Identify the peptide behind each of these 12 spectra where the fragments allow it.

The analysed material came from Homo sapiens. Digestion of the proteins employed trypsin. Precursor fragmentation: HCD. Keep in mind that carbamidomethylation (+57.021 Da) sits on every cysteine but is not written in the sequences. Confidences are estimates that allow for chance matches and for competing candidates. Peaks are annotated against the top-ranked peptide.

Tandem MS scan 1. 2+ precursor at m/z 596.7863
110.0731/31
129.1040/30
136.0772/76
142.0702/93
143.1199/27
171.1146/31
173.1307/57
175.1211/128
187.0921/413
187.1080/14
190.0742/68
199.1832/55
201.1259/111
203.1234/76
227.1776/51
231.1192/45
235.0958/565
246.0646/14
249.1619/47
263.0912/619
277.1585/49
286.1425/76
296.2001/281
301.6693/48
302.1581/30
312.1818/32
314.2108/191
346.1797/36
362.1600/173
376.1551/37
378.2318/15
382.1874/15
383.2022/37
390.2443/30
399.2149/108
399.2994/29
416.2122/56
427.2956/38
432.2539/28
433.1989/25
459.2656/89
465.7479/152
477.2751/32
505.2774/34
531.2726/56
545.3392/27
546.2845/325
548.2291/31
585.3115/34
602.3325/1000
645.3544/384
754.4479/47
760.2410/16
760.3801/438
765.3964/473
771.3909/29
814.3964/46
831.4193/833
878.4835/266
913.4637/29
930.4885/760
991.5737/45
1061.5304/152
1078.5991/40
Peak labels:
175.12	y1 +R
312.18	y2 +H
399.21	y3 +S
546.28	y4 +F
645.35	y5 +V
760.38	y6 +D
831.42	y7 +A
416.21	y7^2
930.49	y8 +V
465.75	y8^2
1061.53	y9 +M
531.27	y9^2
263.09	b2 +MM
362.16	b3 +V
433.20	b4 +A
548.23	b5 +D
382.19	y3-17
814.40	y7-17
913.46	y8-17
235.10	a2
143.12	VA-28 internal
171.11	VA internal
203.12	MV-28 internal
231.12	MV internal
286.14	VAD internal
302.16	MVA internal
110.07	imm(H)
Peptide matches:
#1 MMVADVFSHR (99%)
Mods: none
Calculated monoisotopic mass: 1191.5529 Da
Matched intensity: 57%
Bond coverage: 9 of 9

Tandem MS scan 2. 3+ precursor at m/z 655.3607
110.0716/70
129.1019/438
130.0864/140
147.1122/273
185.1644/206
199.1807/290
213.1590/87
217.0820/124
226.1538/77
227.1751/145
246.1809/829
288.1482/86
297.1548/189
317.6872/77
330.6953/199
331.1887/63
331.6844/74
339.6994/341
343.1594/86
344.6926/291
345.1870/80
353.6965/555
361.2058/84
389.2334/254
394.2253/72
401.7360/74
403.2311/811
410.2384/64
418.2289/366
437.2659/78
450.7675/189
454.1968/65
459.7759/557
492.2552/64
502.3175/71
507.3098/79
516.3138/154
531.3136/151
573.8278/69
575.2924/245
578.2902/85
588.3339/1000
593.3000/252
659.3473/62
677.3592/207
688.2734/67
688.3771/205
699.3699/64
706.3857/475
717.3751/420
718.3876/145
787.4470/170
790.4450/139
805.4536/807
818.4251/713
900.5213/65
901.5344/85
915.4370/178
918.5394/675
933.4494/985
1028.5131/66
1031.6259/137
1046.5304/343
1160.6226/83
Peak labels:
147.11	y1 +K
246.18	y2 +V
361.21	y3 +D
418.23	y4 +G
531.31	y5 +L
588.33	y6 +G
717.38	y7 +E
818.43	y8 +T
933.45	y9 +D
1046.53	y10 +L
226.15	b2 +KP
492.26	b4 +EH
593.30	b5 +T
297.15	b5^2
706.39	b6 +L
353.70	b6^2
805.45	b7 +V
403.23	b7^2
918.54	b8 +L
459.78	b8^2
1031.63	b9 +L
516.31	b9^2
573.83	b10^2 +D
129.10	y1-18
130.09	y1-17
699.37	y7-18
915.44	y9-18
1028.51	y10-18
575.29	b5-18
288.15	b5-18^2
688.38	b6-18
344.69	b6-18^2
345.19	b6-17^2
787.45	b7-18
394.23	b7-18^2
900.52	b8-18
450.77	b8-18^2
507.31	b9-18^2
185.16	LV-28 internal
199.18	LL-28 internal
213.16	LV internal
217.08	DT internal
227.18	LL internal
343.16	GLGD internal
578.29	PEHTL internal
677.36	PEHTLV internal
110.07	imm(H)
Peptide matches:
#1 KPEHTLVLLDTEGLGDVK (99%)
Mods: none
Calculated monoisotopic mass: 1963.0626 Da
Matched intensity: 88%
Bond coverage: 15 of 17

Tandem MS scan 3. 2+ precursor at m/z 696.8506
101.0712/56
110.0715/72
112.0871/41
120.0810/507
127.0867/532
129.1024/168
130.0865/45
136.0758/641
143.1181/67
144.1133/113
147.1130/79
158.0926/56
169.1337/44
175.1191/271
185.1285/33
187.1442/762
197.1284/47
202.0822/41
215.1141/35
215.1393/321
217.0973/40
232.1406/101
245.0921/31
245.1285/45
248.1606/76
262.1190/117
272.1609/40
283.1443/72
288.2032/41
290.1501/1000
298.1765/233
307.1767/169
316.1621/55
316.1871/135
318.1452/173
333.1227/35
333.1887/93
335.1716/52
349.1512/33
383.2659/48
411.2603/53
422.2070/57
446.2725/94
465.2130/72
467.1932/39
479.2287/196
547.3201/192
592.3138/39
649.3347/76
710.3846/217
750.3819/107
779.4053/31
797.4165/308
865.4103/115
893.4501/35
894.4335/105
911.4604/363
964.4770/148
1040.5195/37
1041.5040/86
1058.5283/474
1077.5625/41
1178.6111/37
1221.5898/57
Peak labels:
175.12	y1 +R
232.14	y2 +G
333.19	y3 +T
446.27	y4 +L
547.32	y5 +T
710.38	y6 +Y
797.42	y7 +S
911.46	y8 +N
1058.53	y9 +F
1221.59	y10 +Y
335.17	b2 +[+43.0058]-KY
158.09	y1-17
215.11	y2-17
316.16	y3-17
779.41	y7-18
893.45	y8-18
894.43	y8-17
1040.52	y9-18
1041.50	y9-17
318.15	b2-17
465.21	b3-17
144.11	a1
307.18	a2
187.14	TL-28 internal
197.13	TL-18 internal
202.08	NS internal
215.14	TL internal
262.12	FN internal
272.16	LTG internal
298.18	TLT-18 internal
316.19	TLT internal
349.15	FNS internal
112.09	imm(R-17)
120.08	imm(F)
136.08	imm(Y)
Peptide matches:
#1 [+43.0058]-KYFNSYTLTGR (99%)
Mods: carbamylation on the N-terminus
Calculated monoisotopic mass: 1391.6834 Da
Matched intensity: 64%
Bond coverage: 10 of 10

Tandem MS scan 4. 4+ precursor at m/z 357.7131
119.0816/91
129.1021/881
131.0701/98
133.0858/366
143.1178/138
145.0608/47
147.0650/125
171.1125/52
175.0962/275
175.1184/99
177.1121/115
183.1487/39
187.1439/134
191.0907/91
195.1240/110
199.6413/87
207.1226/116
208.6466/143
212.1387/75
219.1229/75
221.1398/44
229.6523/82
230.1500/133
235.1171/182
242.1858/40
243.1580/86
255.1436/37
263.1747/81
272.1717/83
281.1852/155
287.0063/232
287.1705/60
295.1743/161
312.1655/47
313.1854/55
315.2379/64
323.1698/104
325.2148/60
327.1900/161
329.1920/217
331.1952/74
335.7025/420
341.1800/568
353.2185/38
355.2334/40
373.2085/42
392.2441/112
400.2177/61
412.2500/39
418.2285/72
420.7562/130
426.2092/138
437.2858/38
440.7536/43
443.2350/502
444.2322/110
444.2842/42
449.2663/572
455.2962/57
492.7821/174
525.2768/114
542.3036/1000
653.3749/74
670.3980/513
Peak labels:
175.12	y1 +R
272.17	y2 +P
329.19	y3 +G
443.24	y4 +N
542.30	y5 +V
670.40	y6 +K
335.70	y6^2
392.24	y7^2 +I
420.76	y8^2 +G
449.27	y9^2 +G
492.78	y10^2 +S
230.15	b2 +TK
331.20	b3 +T
444.28	b4 +L
255.14	y2-17
312.17	y3-17
426.21	y4-17
525.28	y5-17
653.37	y6-17
327.19	y6-17^2
440.75	y9-17^2
212.14	b2-18
313.19	b3-18
143.12	GI-28 internal
145.06	SG internal
171.11	GI internal
242.19	IK internal
455.30	IKVN internal
Peptide matches:
#1 TKTLSGGIKVNGPR (99%)
Mods: none
Calculated monoisotopic mass: 1426.8256 Da
Matched intensity: 50%
Bond coverage: 12 of 13

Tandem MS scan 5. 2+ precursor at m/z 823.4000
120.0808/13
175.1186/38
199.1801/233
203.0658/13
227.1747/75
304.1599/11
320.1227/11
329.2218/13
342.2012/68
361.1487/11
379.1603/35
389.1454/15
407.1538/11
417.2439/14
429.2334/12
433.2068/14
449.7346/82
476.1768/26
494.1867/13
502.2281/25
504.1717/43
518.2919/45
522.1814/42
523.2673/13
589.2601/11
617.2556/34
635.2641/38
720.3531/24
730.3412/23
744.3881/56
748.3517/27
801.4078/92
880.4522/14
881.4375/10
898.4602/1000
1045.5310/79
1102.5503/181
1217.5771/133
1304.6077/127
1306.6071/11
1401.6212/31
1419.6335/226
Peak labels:
175.12	y1 +R
304.16	y2 +E
417.24	y3 +L
518.29	y4 +T
744.39	y6 +PE
801.41	y7 +G
898.46	y8 +P
449.73	y8^2
1045.53	y9 +F
523.27	y9^2
1102.55	y10 +G
1217.58	y11 +N[+0.9840]
1304.61	y12 +S
1419.63	y13 +D
227.17	b2 +II
342.20	b3 +D
429.23	b4 +S
748.35	b7 +N[+0.9840]GF
880.45	y8-18
881.44	y8-17
1401.62	y13-18
730.34	b7-18
199.18	a2
720.35	a7
203.07	DS internal
320.12	N[+0.9840]GF internal
407.15	SN[+0.9840]GF internal
120.08	imm(F)
Peptide matches:
#1 IIDSN[+0.9840]GFPGPETLER (99%)
Mods: deamidation on N5
Calculated monoisotopic mass: 1644.7995 Da
Matched intensity: 89%
Bond coverage: 12 of 14

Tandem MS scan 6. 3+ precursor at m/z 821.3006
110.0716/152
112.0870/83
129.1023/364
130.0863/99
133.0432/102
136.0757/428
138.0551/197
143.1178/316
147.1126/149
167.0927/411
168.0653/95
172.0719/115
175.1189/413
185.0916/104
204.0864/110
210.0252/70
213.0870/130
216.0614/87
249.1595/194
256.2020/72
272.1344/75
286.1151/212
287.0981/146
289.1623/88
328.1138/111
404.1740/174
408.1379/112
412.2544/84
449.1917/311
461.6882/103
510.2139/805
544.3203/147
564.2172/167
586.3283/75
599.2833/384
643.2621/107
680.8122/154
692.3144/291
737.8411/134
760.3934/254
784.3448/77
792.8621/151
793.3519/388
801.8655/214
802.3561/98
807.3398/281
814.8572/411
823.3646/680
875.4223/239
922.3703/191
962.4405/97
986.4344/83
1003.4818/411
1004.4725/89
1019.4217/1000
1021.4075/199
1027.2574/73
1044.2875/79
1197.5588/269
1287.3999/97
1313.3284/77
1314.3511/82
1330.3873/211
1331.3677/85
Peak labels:
175.12	y1 +R
449.19	y3 +NC
564.22	y4 +D
692.31	y5 +K
807.34	y6 +D
404.17	y6^2
922.37	y7 +D
461.69	y7^2
1019.42	y8 +P
510.21	y8^2
216.06	b2 +[+43.0058]-GD
287.10	b3 +A
1044.29	b9
1330.39	b12 +NDG
328.11	PDD internal
110.07	imm(H)
112.09	imm(R-17)
133.04	imm(C(cam))
Peptide matches:
#1 [+43.0058]-GDACDHDDDNDGIPDDKDNCR (98%)
Mods: carbamylation on the N-terminus
Calculated monoisotopic mass: 2460.8779 Da
Matched intensity: 36%
Bond coverage: 11 of 20

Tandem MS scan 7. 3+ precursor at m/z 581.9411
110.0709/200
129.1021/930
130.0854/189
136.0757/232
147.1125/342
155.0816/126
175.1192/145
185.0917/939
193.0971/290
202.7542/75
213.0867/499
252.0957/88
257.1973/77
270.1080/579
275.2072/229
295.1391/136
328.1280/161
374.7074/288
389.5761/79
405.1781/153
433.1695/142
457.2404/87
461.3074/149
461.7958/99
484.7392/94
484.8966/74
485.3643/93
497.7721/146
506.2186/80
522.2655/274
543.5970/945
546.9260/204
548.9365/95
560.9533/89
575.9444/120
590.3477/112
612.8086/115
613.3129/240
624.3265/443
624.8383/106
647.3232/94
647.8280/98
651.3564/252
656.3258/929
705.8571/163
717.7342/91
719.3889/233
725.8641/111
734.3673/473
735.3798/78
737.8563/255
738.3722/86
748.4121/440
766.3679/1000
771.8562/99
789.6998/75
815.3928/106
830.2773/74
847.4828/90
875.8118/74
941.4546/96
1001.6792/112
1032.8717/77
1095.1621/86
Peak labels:
147.11	y1 +K
275.21	y2 +K
461.31	y4 +SV
590.35	y5 +E
719.39	y6 +E
847.48	y7 +K
612.81	y10^2 +TEM[+15.9949]
656.33	y11^2 +S
737.86	y12^2 +Y
766.37	y13^2 +G
543.60	y14^3 +P
213.09	b2 +DP
270.11	b3 +G
433.17	b4 +Y
129.10	y1-18
130.09	y1-17
257.20	y2-18
624.33	y11-64^2
647.32	y11-18^2
705.86	y12-64^2
734.37	y13-64^2
252.10	b3-18
185.09	a2
405.18	a4
155.08	PG internal
136.08	imm(Y)
647.83	y11-18^2 iso1
Peptide matches:
#1 DPGYSTEM[+15.9949]KEESVKK (99%)
Mods: oxidation on M8
Calculated monoisotopic mass: 1742.8033 Da
Matched intensity: 66%
Bond coverage: 11 of 14

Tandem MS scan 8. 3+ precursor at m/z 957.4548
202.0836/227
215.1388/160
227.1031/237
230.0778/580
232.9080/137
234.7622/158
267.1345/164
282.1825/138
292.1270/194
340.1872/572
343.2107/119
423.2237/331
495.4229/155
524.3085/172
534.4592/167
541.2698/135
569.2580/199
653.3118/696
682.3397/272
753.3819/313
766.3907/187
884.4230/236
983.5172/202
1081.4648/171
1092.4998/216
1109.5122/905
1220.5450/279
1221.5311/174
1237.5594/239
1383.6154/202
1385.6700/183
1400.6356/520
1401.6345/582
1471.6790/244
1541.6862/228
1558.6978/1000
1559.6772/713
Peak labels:
423.22	y3 +FEK
653.31	y5 +TE
766.39	y6 +I
1109.51	y9 +NND
1237.56	y10 +Q
1400.64	y11 +Y
1471.68	y12 +A
1558.70	y13 +S
230.08	b2 +ND
569.26	b5 +PEI
682.34	b6 +L
753.38	b7 +A
884.42	b8 +M
1092.50	y9-17
1220.55	y10-17
1383.62	y11-17
1541.69	y13-17
202.08	a2
215.14	IT internal
227.10	PE internal
292.13	YQ internal
340.19	PEI internal
524.31	PEILA internal
1401.63	y11 iso1
Peptide matches:
#1 NDPEILAMTNLVSAYQNNDITEFEK picked at isotope +1 (60%)
#2 NDPEILAMTN[+0.9840]LVSAYQNNDITEFEK (25%)
The extra dalton could be deamidation or an isotope peak.

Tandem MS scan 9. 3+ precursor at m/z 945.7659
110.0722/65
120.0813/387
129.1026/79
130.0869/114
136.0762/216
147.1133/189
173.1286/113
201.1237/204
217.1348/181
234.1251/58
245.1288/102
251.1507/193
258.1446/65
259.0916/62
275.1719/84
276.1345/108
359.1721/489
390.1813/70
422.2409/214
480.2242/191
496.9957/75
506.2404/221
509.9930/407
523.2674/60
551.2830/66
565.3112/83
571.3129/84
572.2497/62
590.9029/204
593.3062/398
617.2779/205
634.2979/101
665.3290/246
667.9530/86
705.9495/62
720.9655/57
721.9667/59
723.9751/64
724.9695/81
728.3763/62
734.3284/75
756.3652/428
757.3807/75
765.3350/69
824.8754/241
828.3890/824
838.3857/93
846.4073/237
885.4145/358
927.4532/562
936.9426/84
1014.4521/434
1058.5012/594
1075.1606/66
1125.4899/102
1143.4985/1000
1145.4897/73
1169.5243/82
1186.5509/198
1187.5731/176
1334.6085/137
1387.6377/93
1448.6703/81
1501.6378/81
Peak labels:
147.11	y1 +K
275.17	y2 +Q
422.24	y3 +F
551.28	y4 +E
665.33	y5 +N
828.39	y6 +Y
927.45	y7 +V
1058.50	y8 +M
1186.55	y9 +Q
846.41	y13^2
251.15	b2 +HL
480.22	b4 +ND
593.31	b5 +I
756.37	b6 +Y
885.41	b7 +E
1014.45	b8 +E
1143.50	b9 +E
572.25	b9^2
1387.64	b11 +PF
1501.64	b12 +N
824.88	b13^2 +F
129.10	y1-18
130.09	y1-17
258.14	y2-17
1169.52	y9-17
1125.49	b9-18
565.31	a5
728.38	a6
217.13	PF-28 internal
245.13	PF internal
259.09	EE internal
276.13	FQ internal
359.17	PFN internal
390.18	NFQ internal
506.24	PFNF internal
634.30	PFNFQ internal
110.07	imm(H)
120.08	imm(F)
136.08	imm(Y)
Peptide matches:
#1 HLNDIYEEEPFNFQMVYNEFQK picked at isotope +1 (90%)
Mods: none
Calculated monoisotopic mass: 2833.2694 Da
Matched intensity: 77%
Bond coverage: 18 of 21

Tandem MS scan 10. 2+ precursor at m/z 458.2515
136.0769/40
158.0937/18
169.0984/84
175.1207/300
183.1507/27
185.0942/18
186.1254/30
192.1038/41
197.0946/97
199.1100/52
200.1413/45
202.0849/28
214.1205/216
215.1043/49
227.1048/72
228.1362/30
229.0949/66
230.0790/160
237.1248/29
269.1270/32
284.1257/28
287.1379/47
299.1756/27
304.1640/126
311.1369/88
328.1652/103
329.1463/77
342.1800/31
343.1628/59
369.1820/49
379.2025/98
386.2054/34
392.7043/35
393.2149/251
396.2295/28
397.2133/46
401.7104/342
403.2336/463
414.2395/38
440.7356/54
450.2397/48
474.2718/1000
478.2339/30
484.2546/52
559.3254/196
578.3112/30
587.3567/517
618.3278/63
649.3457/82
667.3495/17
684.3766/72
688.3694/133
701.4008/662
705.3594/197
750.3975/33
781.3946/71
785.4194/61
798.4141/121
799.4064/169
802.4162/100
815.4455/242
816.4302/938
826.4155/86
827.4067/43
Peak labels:
175.12	y1 +R
304.16	y2 +E
403.23	y3 +V
474.27	y4 +A
587.36	y5 +L
701.40	y6 +N
816.43	y7 +N[+0.9840]
215.10	b2 +VN[+0.9840]
329.15	b3 +N
158.09	y1-17
287.14	y2-17
386.21	y3-17
684.38	y6-17
798.41	y7-18
799.41	y7-17
197.09	b2-18
311.14	b3-18
200.14	NL-28 internal
202.08	N[+0.9840]N-28 internal
228.14	NL internal
230.08	N[+0.9840]N internal
299.18	NLA internal
343.16	N[+0.9840]NL internal
Peptide matches:
#1 VN[+0.9840]NLAVER (95%)
Mods: deamidation on N2
Calculated monoisotopic mass: 914.4821 Da
Matched intensity: 61%
Bond coverage: 7 of 7

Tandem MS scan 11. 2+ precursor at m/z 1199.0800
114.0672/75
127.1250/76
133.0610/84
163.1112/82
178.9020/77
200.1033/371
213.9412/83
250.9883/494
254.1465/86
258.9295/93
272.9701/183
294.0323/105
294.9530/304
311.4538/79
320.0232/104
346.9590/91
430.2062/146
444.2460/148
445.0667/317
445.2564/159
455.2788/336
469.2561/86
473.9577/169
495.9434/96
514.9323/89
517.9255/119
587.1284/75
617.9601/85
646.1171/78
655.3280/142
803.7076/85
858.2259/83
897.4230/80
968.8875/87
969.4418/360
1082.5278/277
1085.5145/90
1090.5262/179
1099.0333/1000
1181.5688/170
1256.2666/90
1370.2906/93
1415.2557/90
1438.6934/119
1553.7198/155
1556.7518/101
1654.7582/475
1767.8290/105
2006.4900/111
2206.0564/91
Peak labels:
469.26	y3 +FFR
655.33	y5 +GE
969.44	y8 +ENA
1082.53	y9 +I
1438.69	y12 +EQV
1553.72	y13 +D
1654.76	y14 +T
1767.83	y15 +L
1099.03	y19^2
200.10	b2 +AQ
1556.75	b14
1090.53	y19-17^2
430.21	QPFG internal
Peptide matches:
#1 AQPFGQLTDEQVIENAGEFFR picked at isotope +1 (90%)
Mods: none
Calculated monoisotopic mass: 2395.1444 Da
Matched intensity: 42%
Bond coverage: 10 of 20

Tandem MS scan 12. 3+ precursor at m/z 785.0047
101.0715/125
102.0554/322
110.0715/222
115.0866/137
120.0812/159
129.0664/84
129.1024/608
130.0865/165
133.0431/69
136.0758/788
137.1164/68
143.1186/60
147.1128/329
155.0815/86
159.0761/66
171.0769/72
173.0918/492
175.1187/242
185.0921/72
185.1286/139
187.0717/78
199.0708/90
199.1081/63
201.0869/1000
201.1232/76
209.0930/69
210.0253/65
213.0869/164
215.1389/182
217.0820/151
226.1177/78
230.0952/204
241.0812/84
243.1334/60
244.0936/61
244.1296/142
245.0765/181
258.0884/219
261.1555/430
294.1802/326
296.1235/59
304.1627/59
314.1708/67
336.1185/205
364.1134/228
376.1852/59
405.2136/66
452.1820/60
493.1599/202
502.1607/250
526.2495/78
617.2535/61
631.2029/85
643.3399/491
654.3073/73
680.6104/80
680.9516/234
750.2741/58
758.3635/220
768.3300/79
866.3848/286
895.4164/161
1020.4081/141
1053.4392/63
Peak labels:
147.11	y1 +K
261.16	y2 +N
376.19	y3 +D
643.34	y6 +GPL
758.36	y7 +N[+0.9840]
1020.41	y17^2
680.61	y17^3
201.09	b2 +AE
314.17	b3 +I
129.10	y1-18
130.09	y1-17
244.13	y2-17
173.09	a2
502.16	PCED internal
631.20	PCEDE internal
101.07	imm(Q)
102.06	imm(E)
110.07	imm(H)
133.04	imm(C(cam))
Peptide matches:
#1 AEIPCEDEQEQEHN[+0.9840]GPLDNK (90%)
Mods: deamidation on N14
Calculated monoisotopic mass: 2351.9812 Da
Matched intensity: 46%
Bond coverage: 7 of 19